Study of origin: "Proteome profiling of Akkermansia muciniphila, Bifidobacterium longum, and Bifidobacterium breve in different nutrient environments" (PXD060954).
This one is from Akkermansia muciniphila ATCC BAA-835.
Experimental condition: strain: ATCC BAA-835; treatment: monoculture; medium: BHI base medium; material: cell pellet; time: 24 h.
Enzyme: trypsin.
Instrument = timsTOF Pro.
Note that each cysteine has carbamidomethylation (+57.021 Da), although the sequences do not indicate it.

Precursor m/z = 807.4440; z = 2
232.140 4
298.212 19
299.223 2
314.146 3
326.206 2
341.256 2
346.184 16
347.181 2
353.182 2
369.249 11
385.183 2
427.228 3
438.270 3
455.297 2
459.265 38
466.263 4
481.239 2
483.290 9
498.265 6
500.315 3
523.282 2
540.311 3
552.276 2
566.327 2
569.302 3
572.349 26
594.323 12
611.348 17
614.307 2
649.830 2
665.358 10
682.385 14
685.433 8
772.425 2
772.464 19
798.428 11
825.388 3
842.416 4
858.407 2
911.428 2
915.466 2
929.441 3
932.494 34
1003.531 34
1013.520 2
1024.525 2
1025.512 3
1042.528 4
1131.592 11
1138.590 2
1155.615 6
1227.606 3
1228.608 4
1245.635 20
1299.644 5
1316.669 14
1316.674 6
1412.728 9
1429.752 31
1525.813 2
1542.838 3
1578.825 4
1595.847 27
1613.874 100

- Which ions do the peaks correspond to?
  232.140: y2
346.184: y3
459.265: y4
572.349: y5
685.433: y6
772.464: y7
932.494: y8
1003.531: y9
1131.592: y10
1245.635: y11
1316.674: y12
1429.752: y13
1542.838: y14
298.212: b3
369.249: b4
483.290: b5
611.348: b6
682.385: b7
842.416: b8
929.441: b9
1042.528: b10
1155.615: b11
915.466: y8-NH3
1228.608: y11-NH3
1299.644: y12-NH3
649.830: y12-H2O++
1412.728: y13-NH3
1525.813: y14-NH3
466.263: b5-NH3
594.323: b6-NH3
665.358: b7-NH3
825.388: b8-NH3
1024.525: b10-H2O
1025.512: b10-NH3
1138.590: b11-NH3
341.256: a4
455.297: a5
798.428: precursor-H2O++
1613.874: precursor
314.146: internal-ANQ
385.183: internal-ANQA
427.228: internal-LANQ

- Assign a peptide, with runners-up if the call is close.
  ALLANQACSLILNGR (confidence 0.99)

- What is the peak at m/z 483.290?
  The ion observed at m/z 483.290 is b5. It represents the first 5 residues (ALLAN), charge 1+.

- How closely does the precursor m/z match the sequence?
  The theoretical m/z is 807.4432, which gives an error of +1.0 ppm.